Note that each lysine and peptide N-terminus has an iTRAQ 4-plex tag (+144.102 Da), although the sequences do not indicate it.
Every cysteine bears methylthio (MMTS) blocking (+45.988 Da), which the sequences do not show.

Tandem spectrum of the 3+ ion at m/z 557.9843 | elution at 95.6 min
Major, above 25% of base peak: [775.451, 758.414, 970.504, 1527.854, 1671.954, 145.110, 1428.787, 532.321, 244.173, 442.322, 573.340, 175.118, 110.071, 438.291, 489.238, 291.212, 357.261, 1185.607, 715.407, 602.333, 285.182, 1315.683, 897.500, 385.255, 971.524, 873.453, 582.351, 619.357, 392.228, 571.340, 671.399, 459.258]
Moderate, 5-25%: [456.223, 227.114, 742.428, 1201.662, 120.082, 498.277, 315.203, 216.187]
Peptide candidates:
1) VLITNPDSRFPLR [99%]
Formula: C73[13C]3H126N21[15N]O20; Calculated mass: 1670.9590 Da; Intensity explained: 52%; Source protein: HlyD family secretion protein (DN052_06915, A0A2W1KJT2); Organism: Acidithiobacillus ferrooxidans; Order taken from the database: I3-D7, S8-R9, P11-L12
Labelled peaks: 775.451 -> y6 | 758.414 -> y6-NH3 | 970.504 -> y8-NH3 | 1671.954 -> parent | 145.110 -> tag ion | 1428.787 -> y12 | 532.321 -> y4 | 244.173 -> b1 | 175.118 -> y1 | 357.261 -> b2 | 1185.607 -> y10-NH3 | 1315.683 -> y11 | 897.500 -> b7 | 385.255 -> y3 | 873.453 -> y7-NH3 | 671.399 -> y5-NH3 | 120.082 -> imm F

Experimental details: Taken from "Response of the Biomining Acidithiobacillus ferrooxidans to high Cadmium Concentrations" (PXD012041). Sample origin: Acidithiobacillus ferrooxidans ATCC 53993. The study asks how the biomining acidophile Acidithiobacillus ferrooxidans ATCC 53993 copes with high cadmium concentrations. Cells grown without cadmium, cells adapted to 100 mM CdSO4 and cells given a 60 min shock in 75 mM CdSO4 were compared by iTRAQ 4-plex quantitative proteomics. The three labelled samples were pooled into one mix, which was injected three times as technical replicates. Sample details: strain: ATCC 53993; material: cells; itraq mix: control (114), adapted to 100 mM CdSO4 (115), 60 min shock in 75 mM CdSO4 (116). The protein sample was treated with trypsin for digestion. Recorded on TripleTOF 5600.